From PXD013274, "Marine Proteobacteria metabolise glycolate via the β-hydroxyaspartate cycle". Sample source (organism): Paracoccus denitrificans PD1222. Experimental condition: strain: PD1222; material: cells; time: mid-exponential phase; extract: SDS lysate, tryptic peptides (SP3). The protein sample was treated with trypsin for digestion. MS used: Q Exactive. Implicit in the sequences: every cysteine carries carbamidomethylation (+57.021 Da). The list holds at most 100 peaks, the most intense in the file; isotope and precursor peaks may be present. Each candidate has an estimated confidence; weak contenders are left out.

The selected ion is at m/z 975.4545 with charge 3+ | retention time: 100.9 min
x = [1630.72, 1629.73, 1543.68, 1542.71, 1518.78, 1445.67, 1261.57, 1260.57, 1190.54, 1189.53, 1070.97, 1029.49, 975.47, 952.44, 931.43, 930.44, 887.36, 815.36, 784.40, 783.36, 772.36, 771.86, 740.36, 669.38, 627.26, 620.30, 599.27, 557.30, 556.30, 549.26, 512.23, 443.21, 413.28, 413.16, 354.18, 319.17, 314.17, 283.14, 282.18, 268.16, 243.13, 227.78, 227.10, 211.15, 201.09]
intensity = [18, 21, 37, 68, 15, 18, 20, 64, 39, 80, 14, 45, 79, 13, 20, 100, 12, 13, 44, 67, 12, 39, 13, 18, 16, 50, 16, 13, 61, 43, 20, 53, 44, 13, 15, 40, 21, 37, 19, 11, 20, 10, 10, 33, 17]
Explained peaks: y3 319.17; y5 549.26; y6 620.30; y7 783.36; y8 930.44; y9 1029.49; y10 1189.53; y11 1260.57; y13 1445.67; y14 1542.71; y14++ 771.86; y15 1629.73; y15++ 815.36; y20++ 1070.97; b2 201.09; b3 314.17; b4 443.21; b5 556.30; b6 669.38; b7 784.40; internal PE 227.10; internal EI 243.13; internal PGQ 283.14; internal PGQA 354.18; internal PEEG 413.16; internal PEEGV 512.23; internal PEEGVS 599.27; b5 M+1 557.30; y14++ M+1 772.36; y8 M+1 931.43; y10 M+1 1190.54; y11 M+1 1261.57
Match: AEIELLDPEEGVSPGQACVFYATEGSR (0.99)
Chemical formula: C126H194N32O46S
Calculated mass: 2923.3546 Da
Precursor mass error: -4.4 ppm
Explained intensity: 78%
Cleavages seen: 17 of 26
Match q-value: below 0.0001
Species: Paracoccus denitrificans
Stretches of unproven order: A1-E2, P8-V12, G15-Q16, T23-E24, G25-R27